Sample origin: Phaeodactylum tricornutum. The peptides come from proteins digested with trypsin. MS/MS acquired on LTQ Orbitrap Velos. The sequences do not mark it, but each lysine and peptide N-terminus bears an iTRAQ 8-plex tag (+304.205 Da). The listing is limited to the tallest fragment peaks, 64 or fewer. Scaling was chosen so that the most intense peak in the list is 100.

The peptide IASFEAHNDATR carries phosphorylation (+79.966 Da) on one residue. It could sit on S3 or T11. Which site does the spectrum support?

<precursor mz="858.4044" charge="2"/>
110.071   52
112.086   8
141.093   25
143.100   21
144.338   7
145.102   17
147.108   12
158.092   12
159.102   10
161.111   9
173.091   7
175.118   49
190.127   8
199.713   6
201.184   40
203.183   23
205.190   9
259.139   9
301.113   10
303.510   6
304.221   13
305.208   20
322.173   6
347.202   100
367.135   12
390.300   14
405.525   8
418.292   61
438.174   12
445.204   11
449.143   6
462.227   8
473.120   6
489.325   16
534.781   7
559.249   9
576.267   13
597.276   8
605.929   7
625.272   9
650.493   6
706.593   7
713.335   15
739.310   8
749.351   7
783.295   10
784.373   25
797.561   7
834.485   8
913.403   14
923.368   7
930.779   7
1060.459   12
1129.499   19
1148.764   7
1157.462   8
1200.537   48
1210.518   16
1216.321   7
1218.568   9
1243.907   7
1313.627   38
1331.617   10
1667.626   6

The site is S3, that is, IAS(+79.97)FEAHNDATR. S3 fits y3 at 347.202, y6 at 713.335 and y7 at 784.373; the alternative, T11, fails to.

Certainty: secure, 99%
Fragment ions: {"175.118": "y1", "347.202": "y3", "462.227": "y4", "576.267": "y5", "713.335": "y6", "784.373": "y7", "913.403": "y8", "1060.459": "y9", "418.292": "b1", "489.325": "b2", "158.092": "y1-NH3", "259.139": "y2-NH3", "445.204": "y4-NH3", "559.249": "y5-NH3", "1129.499": "y10-H3PO4", "1200.537": "y11-H3PO4", "390.300": "a1", "173.091": "int(AT)", "301.113": "int(NDA)", "367.135": "int(HND)", "110.071": "immonium H", "112.086": "immonium R-NH3", "305.208": "cleaved tag"}